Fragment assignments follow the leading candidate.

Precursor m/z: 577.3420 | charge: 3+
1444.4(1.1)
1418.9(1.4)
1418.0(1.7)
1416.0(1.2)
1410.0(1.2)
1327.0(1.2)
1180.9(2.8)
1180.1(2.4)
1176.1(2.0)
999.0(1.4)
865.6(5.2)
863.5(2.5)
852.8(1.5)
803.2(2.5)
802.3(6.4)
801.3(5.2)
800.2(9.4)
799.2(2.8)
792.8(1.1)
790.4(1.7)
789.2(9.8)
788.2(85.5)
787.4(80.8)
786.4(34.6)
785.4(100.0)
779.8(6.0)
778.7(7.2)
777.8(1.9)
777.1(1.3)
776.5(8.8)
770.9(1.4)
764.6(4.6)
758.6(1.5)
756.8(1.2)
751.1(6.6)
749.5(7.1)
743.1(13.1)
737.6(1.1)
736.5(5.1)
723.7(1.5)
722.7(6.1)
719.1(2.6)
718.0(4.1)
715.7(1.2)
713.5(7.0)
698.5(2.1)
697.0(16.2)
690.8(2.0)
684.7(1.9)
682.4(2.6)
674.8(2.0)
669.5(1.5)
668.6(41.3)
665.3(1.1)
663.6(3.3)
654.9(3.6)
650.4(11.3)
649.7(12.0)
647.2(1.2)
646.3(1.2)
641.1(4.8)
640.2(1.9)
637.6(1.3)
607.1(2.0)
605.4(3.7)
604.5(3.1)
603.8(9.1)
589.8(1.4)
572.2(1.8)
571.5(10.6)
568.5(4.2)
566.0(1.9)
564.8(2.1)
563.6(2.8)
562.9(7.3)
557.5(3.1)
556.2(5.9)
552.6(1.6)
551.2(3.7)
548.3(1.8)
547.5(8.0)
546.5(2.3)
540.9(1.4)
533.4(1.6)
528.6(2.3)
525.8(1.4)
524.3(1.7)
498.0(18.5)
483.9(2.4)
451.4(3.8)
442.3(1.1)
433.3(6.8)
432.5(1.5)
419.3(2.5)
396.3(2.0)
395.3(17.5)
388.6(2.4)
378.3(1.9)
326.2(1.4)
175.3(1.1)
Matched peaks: 395.3 y3+ | 736.5 y6+ | 649.7 y8++ | 498.0 b3++ | 547.5 b4++ | 603.8 b5++ | 668.6 b6++ | 697.0 b7++ | 778.7 b8++ | 571.5 parent-H2O+++ | 396.3 y3+ isotope | 737.6 y6+ isotope
First choice: [TMTpro]-QK[TMTpro]EVIEGYR (very high)
Precursor mass error: +1.3 ppm; Bonds covered: 7 of 8; Protein match: Transforming acidic coiled-coil-containing protein 3 (TACC3, Q9Y6A5); Taxon: Homo sapiens

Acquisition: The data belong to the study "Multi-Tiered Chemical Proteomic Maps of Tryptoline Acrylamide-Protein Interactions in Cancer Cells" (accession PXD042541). Species of origin: Homo sapiens. Human cancer cells treated with alkynylated stereoprobes; labelled proteins enriched and analysed by multiplexed chemoproteomic LC-MS/MS on Orbitrap Fusion/Eclipse. Sample details: strain: Ramos; material: cells. Protease: trypsin. Fragmentation was done with CID. The fragment scans are low resolution (about ±0.5 m/z).